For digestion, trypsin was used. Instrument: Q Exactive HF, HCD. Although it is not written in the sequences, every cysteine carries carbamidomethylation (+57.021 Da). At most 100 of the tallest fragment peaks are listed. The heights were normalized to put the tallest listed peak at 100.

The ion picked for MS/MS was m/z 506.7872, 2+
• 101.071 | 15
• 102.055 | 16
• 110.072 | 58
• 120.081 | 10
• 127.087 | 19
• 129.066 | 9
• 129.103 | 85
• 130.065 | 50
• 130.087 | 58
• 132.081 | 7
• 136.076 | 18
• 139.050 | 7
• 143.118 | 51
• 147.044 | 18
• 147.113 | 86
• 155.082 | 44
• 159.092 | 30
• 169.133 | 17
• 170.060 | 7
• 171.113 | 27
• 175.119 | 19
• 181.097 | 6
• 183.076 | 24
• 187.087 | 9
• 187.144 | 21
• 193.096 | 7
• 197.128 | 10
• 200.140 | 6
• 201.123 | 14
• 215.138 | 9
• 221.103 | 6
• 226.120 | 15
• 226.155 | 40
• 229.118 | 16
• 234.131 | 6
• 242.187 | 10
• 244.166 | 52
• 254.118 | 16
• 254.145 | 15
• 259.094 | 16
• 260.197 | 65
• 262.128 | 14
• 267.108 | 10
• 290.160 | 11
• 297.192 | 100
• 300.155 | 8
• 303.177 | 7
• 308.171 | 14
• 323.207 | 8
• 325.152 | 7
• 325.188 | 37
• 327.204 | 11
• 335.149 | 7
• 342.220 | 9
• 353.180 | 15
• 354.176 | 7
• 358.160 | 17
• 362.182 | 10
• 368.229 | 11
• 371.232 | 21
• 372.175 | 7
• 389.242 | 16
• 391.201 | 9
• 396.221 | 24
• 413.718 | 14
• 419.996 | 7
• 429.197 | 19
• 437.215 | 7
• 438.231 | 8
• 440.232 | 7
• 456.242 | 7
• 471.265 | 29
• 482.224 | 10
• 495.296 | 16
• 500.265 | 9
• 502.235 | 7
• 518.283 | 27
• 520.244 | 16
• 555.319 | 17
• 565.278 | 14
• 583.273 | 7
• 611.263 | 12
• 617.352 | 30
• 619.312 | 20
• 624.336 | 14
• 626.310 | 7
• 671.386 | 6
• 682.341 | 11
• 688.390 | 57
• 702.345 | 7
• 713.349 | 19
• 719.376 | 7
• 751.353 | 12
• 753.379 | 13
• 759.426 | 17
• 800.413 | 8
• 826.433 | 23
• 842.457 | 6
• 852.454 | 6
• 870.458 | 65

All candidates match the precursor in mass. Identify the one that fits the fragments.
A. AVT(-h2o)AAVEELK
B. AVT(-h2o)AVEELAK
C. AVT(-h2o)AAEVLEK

Choice A (AVT(-h2o)AAVEELK). Matched ions (b and y): 15 for A, 9 for B and 12 for C.

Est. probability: 90%
Matched peaks: 297.192 = a(4), 147.113 = y(1), 129.103 = y(1)-18, 260.197 = y(2), 130.087 = y(1)-17, 688.390 = y(6), 143.118 = a(2), 226.155 = a(3), 325.188 = b(4), 617.352 = y(5), 471.265 = y(9)^2, 171.113 = b(2), 518.283 = y(4), 396.221 = b(5), 371.232 = y(3)-18, 429.197 = int AVEE, 759.426 = y(7), 358.160 = int VEE, 495.296 = b(6), 102.055 = imm(E), 389.242 = y(3), 226.120 = int T(-h2o)AA, 624.336 = b(7), 753.379 = b(8), 368.229 = a(5), 242.187 = y(2)-18, 300.155 = int AVE, 372.175 = int EEL, 842.457 = y(8)